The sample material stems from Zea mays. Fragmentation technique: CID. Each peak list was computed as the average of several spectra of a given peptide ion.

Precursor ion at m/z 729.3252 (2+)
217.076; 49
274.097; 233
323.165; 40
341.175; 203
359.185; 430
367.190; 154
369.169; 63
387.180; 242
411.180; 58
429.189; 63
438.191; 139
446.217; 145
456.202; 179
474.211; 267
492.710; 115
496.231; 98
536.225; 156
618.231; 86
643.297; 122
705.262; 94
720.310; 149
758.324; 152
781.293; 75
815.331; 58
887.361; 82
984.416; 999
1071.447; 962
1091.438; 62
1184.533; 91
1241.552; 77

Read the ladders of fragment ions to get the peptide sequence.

The neutral mass of the precursor (m/z 729.3252, 2+) is 1456.636 Da.

The y series is read from the C-terminus and starts from water plus a proton (19.018):
y 367.190: +348.172 = residues not identified by this step
y 496.231: +129.041 = E
y 643.297: +147.066 = F
y 758.324: +115.027 = D
y 887.361: +129.037 = E
y 984.416: +97.055 = P
y 1071.447: +87.031 = S
y 1184.533: +113.086 = L/I
y 1241.552: +57.019 = G
From the final y ion to the full peptide (MH+): 216.09 = a gap that fits C + L/I, or D + T, or E + S (order open)

b ladder, read from the N-terminal end, beginning with a proton (1.007):
b2 217.076: +216.069 = a gap that fits D + T, or E + S (order open)
b3 274.097: +57.021 = G
b4 387.180: +113.083 = L/I
b5 474.211: +87.031 = S
b 815.331: +341.120 = residues not identified by this step
b 1091.438: +276.107 = a gap that fits E + F (order open)
Going from the last b ion to the whole peptide (MH+ minus water): 348.19 = residues not identified by this step

These singly charged ions give only part of the sequence: [216.069 Da]GLSPEDFE[348.172 Da]. I and L are not distinguished.

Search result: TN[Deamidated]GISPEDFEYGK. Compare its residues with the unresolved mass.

216.069 Da is TN[Deamidated], whose residues add up to 216.075.
348.172 Da is YGK, whose residues add up to 348.180.
Its calculated mass is 1456.636 Da, and the precursor gives 1456.636.

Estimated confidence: very high, 99%
Fragment annotation:
y(3)	367.190
y(4)	496.231
y(5)	643.297
y(6)	758.324
y(7)	887.361
y(8)	984.416
y(8)++	492.710
y(9)	1071.447
y(9)++	536.225
y(10)	1184.533
y(11)	1241.552
b(2)	217.076
b(3)	274.097
b(4)	387.180
b(5)	474.211
b(8)	815.331
b(10)	1091.438
b(4)-H2O	369.169
b(5)-H2O	456.202
a(4)	359.185
a(5)	446.217
precursor-H2O++	720.310
int. PEDFE	618.231
int. PEDFEY	781.293